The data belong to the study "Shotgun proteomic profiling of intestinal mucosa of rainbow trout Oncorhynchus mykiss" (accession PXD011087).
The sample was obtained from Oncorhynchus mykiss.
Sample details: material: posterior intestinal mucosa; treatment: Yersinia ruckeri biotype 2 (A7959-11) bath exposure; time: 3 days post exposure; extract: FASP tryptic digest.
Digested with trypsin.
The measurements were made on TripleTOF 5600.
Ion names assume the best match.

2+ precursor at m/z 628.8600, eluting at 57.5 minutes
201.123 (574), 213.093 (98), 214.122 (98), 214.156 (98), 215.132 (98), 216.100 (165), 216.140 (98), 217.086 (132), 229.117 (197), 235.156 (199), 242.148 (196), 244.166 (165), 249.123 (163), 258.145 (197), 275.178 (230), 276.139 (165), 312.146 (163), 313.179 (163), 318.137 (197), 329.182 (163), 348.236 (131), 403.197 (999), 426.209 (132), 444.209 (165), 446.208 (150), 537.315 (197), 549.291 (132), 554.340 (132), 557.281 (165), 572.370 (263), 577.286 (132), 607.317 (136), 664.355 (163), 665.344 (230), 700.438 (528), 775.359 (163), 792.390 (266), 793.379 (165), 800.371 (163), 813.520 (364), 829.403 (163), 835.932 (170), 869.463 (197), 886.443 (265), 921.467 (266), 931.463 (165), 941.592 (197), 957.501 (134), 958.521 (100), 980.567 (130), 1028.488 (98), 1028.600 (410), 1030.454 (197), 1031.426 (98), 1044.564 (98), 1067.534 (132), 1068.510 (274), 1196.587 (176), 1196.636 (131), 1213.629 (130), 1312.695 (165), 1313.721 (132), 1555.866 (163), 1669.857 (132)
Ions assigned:
mz,ion
201.123,a2
229.117,b2
258.145,y2-NH3
329.182,int LSQ
444.209,b4
572.370,y5
700.438,y6
813.520,y7
869.463,b8
941.592,y8
1028.600,y9
Assignment: DLSQIQLAIQK [almost certain, 99%]
Mods: none
Calculated monoisotopic mass: 1255.7136 Da
Explained intensity: 26%
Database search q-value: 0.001
Precursor neutral mass: 1255.705 Da
Order not fixed by the main ion series: D1-L2, L7-A8, I9-K11